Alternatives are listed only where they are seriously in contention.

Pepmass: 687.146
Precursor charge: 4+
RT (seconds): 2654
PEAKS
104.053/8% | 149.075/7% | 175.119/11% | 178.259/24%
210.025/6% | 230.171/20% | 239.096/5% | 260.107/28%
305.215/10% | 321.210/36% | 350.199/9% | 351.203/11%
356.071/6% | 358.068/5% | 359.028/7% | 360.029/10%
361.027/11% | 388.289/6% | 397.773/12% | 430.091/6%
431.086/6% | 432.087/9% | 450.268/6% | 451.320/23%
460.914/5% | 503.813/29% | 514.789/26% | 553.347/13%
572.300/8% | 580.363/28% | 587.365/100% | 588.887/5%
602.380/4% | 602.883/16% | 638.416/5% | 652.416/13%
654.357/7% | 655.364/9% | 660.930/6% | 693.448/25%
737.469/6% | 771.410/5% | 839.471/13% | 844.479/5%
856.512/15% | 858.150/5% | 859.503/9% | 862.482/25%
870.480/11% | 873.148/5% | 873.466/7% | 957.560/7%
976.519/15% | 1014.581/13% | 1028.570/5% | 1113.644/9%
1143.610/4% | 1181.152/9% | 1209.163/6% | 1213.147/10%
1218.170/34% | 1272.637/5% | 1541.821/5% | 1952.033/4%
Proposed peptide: [+304.2071]-GK[+304.2071]PDVVVK[+42.0106]EDEEYK[+304.2071]R (0.90)
Monoisotopic mass: 2744.5530 Da | Share of listed intensity explained: 26% | Protein's organism: Mus musculus | Stretches of unproven order: G1-K2, P3-D4, E12-K14
Assignments: {"175.119": "y(1)", "450.268": "y(4)²⁺", "1028.570": "y(5)", "514.789": "y(5)²⁺", "572.300": "y(6)²⁺", "1272.637": "y(7)", "1541.821": "y(9)", "771.410": "y(9)²⁺", "870.480": "y(11)²⁺", "1952.033": "y(13)", "976.519": "y(13)²⁺", "397.773": "b(2)²⁺", "503.813": "b(4)²⁺", "553.347": "b(5)²⁺", "602.883": "b(6)²⁺", "652.416": "b(7)²⁺", "737.469": "b(8)²⁺", "859.503": "b(10)²⁺", "305.215": "tag ion"}

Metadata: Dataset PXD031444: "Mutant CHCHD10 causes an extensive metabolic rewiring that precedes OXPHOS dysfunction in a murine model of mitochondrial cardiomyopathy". Biological source: Mus musculus. Enzymatic digestion was performed using trypsin. The fragmentation method was HCD, and the measurements were made on Orbitrap Fusion Lumos.